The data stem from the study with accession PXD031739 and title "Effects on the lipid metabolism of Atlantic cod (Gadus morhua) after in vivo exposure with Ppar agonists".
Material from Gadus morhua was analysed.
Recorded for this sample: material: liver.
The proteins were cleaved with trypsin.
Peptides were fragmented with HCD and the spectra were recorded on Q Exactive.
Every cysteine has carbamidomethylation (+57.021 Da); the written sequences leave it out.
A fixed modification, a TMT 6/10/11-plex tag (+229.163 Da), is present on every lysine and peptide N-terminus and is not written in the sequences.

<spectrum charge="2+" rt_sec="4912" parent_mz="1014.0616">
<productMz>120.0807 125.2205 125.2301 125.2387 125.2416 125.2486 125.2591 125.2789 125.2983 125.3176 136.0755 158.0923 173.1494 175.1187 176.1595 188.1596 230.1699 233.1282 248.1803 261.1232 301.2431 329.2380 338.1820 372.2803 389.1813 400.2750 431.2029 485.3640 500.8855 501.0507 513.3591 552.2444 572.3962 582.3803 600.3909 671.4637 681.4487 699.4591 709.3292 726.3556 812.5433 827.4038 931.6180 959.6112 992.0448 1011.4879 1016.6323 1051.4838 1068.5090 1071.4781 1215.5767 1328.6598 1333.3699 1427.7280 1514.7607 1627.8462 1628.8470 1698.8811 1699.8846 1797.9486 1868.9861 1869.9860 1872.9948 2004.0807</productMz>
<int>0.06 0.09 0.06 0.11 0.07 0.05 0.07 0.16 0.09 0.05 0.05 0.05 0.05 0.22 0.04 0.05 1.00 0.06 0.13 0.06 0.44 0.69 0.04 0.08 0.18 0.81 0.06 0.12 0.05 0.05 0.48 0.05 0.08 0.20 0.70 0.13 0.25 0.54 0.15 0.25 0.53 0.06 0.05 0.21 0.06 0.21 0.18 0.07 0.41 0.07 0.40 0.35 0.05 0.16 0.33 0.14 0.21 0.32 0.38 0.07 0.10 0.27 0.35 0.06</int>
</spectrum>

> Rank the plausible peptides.
VALSVLFGPSTPYQYR
Probability: 99%

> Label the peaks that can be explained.
230.1699: cleaved tag, 400.2750: b2, 600.3909: b4, 329.2380: b1, 699.4591: b5, 812.5433: b6, 513.3591: b3, 301.2431: a1, 1068.5090: y9, 1215.5767: y10, 1699.8846: y15 13C, 1328.6598: y11, 1514.7607: y13, 1698.8811: y15, 681.4487: b5-H2O, 726.3556: y5, 175.1187: y1, 1628.8470: y14 13C, 1011.4879: y8, 959.6112: b7, 582.3803: b4-H2O, 389.1813: internal-PYQ, 1016.6323: b8, 1427.7280: y12, 709.3292: y5-NH3, 1627.8462: y14, 671.4637: a5, 485.3640: a3, 572.3962: a4, 372.2803: a2, 1051.4838: y9-NH3, 827.4038: y6, 261.1232: internal-PY, 120.0807: immonium F, 233.1282: internal-PY-CO, 136.0755: immonium Y, 158.0923: y1-NH3, 552.2444: internal-PYQY, 931.6180: a7, 338.1820: y2

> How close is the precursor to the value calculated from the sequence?
We calculate m/z 1014.0618, so the error is -0.2 ppm.

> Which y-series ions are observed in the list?
y1, y2, y5, y6, y8, y9, y10, y11, y12, y13, y14 and y15.